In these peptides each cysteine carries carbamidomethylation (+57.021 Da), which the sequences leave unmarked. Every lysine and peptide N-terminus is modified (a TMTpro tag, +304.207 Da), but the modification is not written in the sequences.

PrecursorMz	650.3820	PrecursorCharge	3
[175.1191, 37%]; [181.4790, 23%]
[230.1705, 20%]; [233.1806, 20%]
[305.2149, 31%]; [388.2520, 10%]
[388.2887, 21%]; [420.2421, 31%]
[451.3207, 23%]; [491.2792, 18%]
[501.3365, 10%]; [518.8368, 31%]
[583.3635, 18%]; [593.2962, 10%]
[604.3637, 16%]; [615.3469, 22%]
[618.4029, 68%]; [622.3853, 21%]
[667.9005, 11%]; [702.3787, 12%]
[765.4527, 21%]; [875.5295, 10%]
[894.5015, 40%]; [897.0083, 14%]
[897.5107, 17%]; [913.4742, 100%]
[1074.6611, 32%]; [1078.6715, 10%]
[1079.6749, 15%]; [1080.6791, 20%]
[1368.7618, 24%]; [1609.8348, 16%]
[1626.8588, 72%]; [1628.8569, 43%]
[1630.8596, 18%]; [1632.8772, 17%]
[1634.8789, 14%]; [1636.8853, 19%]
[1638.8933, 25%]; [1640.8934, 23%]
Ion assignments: y1+ at 175.1191, intact tag at 305.2149, b1+ at 420.2421, b2+ at 491.2792, b4++ at 518.8368, b3+ at 604.3637, y5+ at 615.3469, b7++ at 667.9005, y6+ at 702.3787, y11++ at 765.4527, y8+ at 913.4742
Leading candidate: DALKPNSPLTER (near certain)
Precursor error: +0.2 ppm | Bond coverage: 7 of 11 | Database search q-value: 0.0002 | Observed mass: 1948.124 Da | Order taken from the database: P5-N6, P8-E11

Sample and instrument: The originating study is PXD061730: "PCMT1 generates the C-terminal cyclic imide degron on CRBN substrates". Species in the dataset: Homo sapiens and Mus musculus. The proteins underwent trypsin digestion. Setup: Orbitrap Eclipse, HCD.